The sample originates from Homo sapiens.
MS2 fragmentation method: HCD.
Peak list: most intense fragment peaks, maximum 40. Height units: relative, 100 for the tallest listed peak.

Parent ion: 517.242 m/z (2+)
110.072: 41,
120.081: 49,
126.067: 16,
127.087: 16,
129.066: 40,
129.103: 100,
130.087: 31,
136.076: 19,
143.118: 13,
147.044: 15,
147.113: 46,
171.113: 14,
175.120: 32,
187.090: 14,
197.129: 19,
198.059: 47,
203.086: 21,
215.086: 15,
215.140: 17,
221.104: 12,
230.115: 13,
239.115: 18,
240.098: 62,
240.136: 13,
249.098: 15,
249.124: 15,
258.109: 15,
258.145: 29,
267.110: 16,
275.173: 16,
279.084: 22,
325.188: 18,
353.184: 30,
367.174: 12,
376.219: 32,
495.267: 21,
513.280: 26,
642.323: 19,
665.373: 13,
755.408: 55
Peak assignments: {"147.113": "y1 +K", "275.173": "y2 +Q", "376.219": "y3 +T", "513.280": "y4 +H", "642.323": "y5 +E", "755.408": "y6 +L", "279.084": "b2 +M[+15.9949]M", "129.103": "y1-H2O", "130.087": "y1-NH3", "258.145": "y2-NH3", "495.267": "y4-H2O", "215.086": "b2-CH4SO", "367.174": "int. HTQ", "110.072": "imm H"}
Best hit: M[+15.9949]MLEHTQK (prob. 60%) or MM[+15.9949]LEHTQK (prob. 35%)
The doubt is over which residue is modified.
Source protein: Guanylate-binding protein 6 (GBP6, Q6ZN66)
Protein positions: 547-554
Taxon: Homo sapiens
Observed mass: 1032.469 Da